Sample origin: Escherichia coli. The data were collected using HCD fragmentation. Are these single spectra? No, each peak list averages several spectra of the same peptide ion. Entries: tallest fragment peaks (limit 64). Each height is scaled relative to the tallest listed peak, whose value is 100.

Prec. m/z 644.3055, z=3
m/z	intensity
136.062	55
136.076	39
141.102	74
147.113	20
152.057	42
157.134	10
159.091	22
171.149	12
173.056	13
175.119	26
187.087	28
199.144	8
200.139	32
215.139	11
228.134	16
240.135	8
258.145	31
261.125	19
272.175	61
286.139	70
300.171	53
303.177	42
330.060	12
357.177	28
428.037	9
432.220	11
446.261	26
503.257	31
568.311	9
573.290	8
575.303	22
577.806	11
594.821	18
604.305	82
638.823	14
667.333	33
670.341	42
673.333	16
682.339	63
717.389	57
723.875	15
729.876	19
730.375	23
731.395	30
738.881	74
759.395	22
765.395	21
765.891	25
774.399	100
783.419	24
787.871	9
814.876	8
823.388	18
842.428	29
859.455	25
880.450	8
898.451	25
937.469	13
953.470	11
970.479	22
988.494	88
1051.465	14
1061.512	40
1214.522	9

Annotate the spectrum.
175.119 y1 | 303.177 y2 | 432.220 y3 | 503.257 y4 | 604.305 y5 | 717.389 y6 | 880.450 y7 | 937.469 y8 | 787.871 y13++ | 823.388 y14++ | 173.056 b2 | 286.139 b3 | 357.177 b4 | 1051.465 b10 | 1214.522 b11 | 814.876 b15++ | 638.823 y11-H3PO4++ | 682.339 y12-H3PO4++ | 738.881 y13-H3PO4++ | 774.399 y14-H3PO4++ | 859.455 y16-H3PO4++ | 258.145 a3 | 215.139 int LT | 136.076 Imm-Y

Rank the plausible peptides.
DGLALSS[+79.9663]RNGYLTAEQR (fairly confident); or DGLALS[+79.9663]SRNGYLTAEQR (doubtful)
Too few site-determining ions to place the modification firmly.

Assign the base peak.
m/z 774.399 is y14-H3PO4++: the last 14 residues (ALSSRNGYLTAEQR), charge 2+ after loss of phosphoric acid.